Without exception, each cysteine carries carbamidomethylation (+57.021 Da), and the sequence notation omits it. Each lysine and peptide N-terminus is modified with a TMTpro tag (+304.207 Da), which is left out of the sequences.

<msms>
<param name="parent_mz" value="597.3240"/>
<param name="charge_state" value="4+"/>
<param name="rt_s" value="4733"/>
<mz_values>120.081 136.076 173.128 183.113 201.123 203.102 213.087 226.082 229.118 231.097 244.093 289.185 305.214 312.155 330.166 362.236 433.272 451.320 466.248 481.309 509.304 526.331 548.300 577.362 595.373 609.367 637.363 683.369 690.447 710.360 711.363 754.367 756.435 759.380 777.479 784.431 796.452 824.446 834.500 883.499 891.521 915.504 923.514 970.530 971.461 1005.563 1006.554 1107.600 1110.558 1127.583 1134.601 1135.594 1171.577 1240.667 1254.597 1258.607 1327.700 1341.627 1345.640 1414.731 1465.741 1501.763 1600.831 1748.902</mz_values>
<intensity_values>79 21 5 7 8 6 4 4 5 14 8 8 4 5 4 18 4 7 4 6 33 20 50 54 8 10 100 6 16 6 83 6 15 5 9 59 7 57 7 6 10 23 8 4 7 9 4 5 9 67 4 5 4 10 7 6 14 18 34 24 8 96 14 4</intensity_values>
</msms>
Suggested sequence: GADYLVTEVENGGSLGS(-h2o)K
Assignment confidence: strong, 85%
PTMs: dehydration on S17; Mass error: -0.2 ppm; Intensity explained: 34%; Cleavages seen: 14 of 17; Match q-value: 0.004; Precursor neutral mass: 2385.267 Da; Residues whose order the peaks leave open: T7-V9, G16-S17
Interpreted peaks: Y immonium at 136.076, y3++ at 289.185, whole tag at 305.214, int(VTE-H2O) at 312.155, int(VTE) at 330.166, b1 at 362.236, b2 at 433.272, y1 at 451.320, b3 at 548.300, y3 at 577.362, a4 at 683.369, y4 at 690.447, b4 at 711.363, y5 at 777.479, a5 at 796.452, b5 at 824.446, y6 at 834.500, y7 at 891.521, b6 at 923.514, y8 at 1005.563, b7-H2O at 1006.554, y9 at 1134.601, b8-H2O at 1135.594

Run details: Organism: Rattus norvegicus. Experimental condition: material: hippocampus; time: aged (70 weeks old at start); tmt mix: ethanol gavage and water gavage rats; fraction: 20. Digestion protease: trypsin. Tandem mass spectra were obtained on Q Exactive HF.